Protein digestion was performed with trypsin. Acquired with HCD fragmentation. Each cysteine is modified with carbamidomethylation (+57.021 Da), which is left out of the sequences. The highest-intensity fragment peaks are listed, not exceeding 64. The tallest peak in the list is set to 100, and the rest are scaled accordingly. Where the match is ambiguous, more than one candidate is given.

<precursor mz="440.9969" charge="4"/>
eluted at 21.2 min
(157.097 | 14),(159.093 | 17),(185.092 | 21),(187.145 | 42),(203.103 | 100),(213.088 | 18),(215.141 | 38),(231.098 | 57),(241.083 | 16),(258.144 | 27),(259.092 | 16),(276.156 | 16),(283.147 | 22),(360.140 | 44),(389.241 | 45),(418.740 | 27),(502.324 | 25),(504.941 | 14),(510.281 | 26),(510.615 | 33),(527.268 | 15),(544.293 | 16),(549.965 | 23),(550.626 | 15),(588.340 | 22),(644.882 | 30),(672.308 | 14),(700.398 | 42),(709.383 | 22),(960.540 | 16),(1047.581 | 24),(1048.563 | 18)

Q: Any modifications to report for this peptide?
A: No.

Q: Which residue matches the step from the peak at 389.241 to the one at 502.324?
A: They sit 113.083 apart, and that matches leucine or isoleucine (L/I) (residue mass 113.084).

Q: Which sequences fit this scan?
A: LTEEIKSSENKILEK, almost certain, 99%

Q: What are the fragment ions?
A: 203.103 -> int. TE-CO; 231.098 -> int. TE; 389.241 -> y(3); 360.140 -> int. TEE; 700.398 -> y(12)-H2O^2; 187.145 -> a(2); 215.141 -> b(2); 644.882 -> y(11)^2; 258.144 -> y(2)-H2O; 502.324 -> y(4); 1047.581 -> y(9); 549.965 -> y(14)^3; 588.340 -> y(10)^2; 213.088 -> int. TE-H2O; 960.540 -> y(8); 276.156 -> y(2); 259.092 -> int. EE; 241.083 -> int. EE-H2O

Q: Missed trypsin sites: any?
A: Yes, 2; the enzyme did not cut after K6 and K11.

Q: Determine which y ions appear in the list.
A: y2, y3, y4, y8, y9, y10, y11 and y14.

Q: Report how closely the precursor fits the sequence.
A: Taking 440.9965 as the calculated m/z, the error equals +1.0 ppm.